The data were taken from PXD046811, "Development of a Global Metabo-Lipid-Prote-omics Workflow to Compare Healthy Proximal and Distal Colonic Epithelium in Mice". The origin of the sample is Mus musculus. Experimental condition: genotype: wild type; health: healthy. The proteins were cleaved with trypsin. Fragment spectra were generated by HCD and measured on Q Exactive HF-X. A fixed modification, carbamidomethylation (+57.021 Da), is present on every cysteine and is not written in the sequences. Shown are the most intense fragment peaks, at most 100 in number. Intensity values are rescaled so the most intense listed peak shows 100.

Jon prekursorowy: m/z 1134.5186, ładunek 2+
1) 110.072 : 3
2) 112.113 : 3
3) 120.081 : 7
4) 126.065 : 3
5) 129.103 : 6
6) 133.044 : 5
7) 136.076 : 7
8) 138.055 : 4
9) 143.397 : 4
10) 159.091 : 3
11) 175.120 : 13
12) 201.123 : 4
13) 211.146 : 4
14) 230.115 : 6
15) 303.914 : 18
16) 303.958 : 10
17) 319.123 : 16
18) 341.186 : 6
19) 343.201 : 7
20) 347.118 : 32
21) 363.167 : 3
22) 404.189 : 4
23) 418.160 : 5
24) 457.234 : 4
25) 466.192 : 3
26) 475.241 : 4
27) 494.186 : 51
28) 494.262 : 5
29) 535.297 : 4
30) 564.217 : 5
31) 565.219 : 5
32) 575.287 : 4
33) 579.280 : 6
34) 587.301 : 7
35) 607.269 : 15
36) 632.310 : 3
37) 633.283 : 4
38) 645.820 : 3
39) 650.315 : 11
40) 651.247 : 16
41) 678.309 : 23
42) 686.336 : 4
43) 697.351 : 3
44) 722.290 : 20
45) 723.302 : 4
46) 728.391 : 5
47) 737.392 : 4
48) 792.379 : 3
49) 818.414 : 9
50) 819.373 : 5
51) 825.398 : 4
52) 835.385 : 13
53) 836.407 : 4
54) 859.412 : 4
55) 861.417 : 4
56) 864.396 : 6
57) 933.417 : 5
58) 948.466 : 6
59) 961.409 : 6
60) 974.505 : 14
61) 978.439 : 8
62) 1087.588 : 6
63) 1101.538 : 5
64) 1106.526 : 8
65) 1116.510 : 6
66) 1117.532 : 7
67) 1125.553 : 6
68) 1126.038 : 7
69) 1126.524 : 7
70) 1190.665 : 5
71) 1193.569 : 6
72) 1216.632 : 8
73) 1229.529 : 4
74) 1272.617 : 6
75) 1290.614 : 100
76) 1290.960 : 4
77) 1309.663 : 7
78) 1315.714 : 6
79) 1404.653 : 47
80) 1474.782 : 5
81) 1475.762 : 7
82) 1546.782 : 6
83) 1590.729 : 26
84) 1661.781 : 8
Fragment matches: {"175.120": "y1 +R", "404.189": "y4 +GGD", "564.217": "y5 +C", "651.247": "y6 +S", "722.290": "y7 +A", "835.385": "y8 +L", "948.466": "y9 +L", "1106.526": "y11 +GT", "1193.569": "y12 +S", "1290.614": "y13 +P", "645.820": "y13 2+", "1404.653": "y14 +N", "1590.729": "y15 +W", "1661.781": "y16 +A", "347.118": "b2 +CW", "494.186": "b3 +F", "607.269": "b4 +L", "678.309": "b5 +A", "864.396": "b6 +W", "978.439": "b7 +N", "1546.782": "b13", "1272.617": "y13-H2O", "961.409": "b7-NH3", "133.044": "a1", "319.123": "a2", "466.192": "a3", "579.280": "a4", "650.315": "a5", "120.081": "imm. F", "159.091": "imm. W"}
Peptide call: CWFLAWNPSGTLLASCGGDR - firm
Modified residues: only the fixed ones
Elemental formula: C100H146N28O29S2
Precursor error: -1.1 ppm
Bond coverage: 15 of 19
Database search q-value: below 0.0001
Protein: Probable cytosolic iron-sulfur protein assembly protein CIAO1 (Ciao1, Q99KN2)
Residues: 19-38
Measured neutral mass: 2267.023 Da